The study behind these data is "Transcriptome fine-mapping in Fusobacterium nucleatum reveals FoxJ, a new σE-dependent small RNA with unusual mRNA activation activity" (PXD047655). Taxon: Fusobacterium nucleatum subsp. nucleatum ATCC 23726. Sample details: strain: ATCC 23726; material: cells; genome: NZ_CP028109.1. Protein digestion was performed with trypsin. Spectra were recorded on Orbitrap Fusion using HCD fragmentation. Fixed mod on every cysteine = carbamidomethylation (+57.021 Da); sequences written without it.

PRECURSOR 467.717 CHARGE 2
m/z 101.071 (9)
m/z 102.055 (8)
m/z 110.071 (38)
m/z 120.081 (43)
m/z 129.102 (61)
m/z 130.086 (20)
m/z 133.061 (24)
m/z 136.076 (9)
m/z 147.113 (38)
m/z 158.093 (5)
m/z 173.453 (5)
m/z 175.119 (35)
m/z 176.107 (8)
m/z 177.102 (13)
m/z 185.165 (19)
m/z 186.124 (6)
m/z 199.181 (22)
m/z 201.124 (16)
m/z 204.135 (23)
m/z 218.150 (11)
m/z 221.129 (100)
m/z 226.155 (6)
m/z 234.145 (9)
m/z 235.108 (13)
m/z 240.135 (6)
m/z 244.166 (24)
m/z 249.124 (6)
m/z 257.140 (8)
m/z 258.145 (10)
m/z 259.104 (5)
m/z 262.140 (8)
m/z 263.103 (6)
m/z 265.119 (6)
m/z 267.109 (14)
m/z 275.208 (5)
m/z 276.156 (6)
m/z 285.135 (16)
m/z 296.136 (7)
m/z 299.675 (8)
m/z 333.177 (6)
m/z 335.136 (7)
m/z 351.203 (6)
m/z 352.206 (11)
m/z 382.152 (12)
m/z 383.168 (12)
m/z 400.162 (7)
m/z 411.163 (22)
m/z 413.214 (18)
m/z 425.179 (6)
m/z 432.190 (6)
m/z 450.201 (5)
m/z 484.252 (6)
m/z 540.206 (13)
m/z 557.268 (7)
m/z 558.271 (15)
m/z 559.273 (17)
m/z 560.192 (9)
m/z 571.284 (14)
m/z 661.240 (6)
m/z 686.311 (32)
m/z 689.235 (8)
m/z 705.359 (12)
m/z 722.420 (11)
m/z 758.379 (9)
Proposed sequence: TFDSAHEK
Chance of being right: 99%
Theoretical neutral mass: 933.4192 Da
Share of listed intensity explained: 46%
Bonds covered: 6 of 7
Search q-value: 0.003
Species: Fusobacterium nucleatum
Specificity: one end was not made by the enzyme
Assigned peaks: 221.129 is a(2), 129.102 is y(1)-H2O, 120.081 is imm(F), 147.113 is y(1), 110.071 is imm(H), 686.311 is y(6), 411.163 is int(DSAH), 130.086 is y(1)-NH3, 413.214 is y(3), 571.284 is y(5), 258.145 is y(2)-H2O, 102.055 is imm(E), 296.136 is int(SAH), 276.156 is y(2), 249.124 is b(2), 484.252 is y(4), 425.179 is int(SAHE)